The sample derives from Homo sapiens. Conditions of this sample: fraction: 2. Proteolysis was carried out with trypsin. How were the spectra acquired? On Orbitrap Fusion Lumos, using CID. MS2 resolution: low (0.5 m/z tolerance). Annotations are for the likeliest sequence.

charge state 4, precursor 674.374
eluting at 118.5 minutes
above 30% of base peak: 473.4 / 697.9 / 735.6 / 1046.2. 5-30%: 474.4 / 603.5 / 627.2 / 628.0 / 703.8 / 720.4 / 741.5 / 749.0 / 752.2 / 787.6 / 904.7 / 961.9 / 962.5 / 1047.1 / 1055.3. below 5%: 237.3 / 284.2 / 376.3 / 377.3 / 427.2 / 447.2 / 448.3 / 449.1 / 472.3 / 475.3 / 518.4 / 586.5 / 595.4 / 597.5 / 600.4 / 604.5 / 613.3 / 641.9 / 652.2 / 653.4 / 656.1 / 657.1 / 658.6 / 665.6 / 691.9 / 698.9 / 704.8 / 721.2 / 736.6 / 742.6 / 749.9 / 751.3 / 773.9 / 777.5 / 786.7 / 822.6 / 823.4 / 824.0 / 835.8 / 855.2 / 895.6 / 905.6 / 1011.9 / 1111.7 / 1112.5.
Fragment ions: y1 +K(tmt) = 376.3 | y2 +P = 473.4 | y2^2+ = 237.3 | b9^2+ = 720.4 | b10^2+ +G = 749.0 | b12^2+ +PD = 855.2 | b13^2+ +V = 904.7 | b14^2+ +D = 961.9 | b16^2+ +VS = 1055.3 | b17^2+ +L = 1111.7 | b16-H2O^2+ = 1046.2 | y2 iso1 = 474.4
Peptide call: (tmt)-FSMPGFK(tmt)GEGPDVDVSLPK(tmt)
Estimated probability: 0.99
Could also be: n/a
Molecular formula: C115[13C]12H199N24[15N]3O34S | Calculated mass: 2693.4707 Da | Matched intensity: 39% | Backbone bonds with an ion: 8 of 18 | Protein match: Neuroblast differentiation-associated protein AHNAK (AHNAK, Q09666) | Protein positions: 4788-4806 | Residues the ladder does not order: F1-E9, P11-D12, V15-S16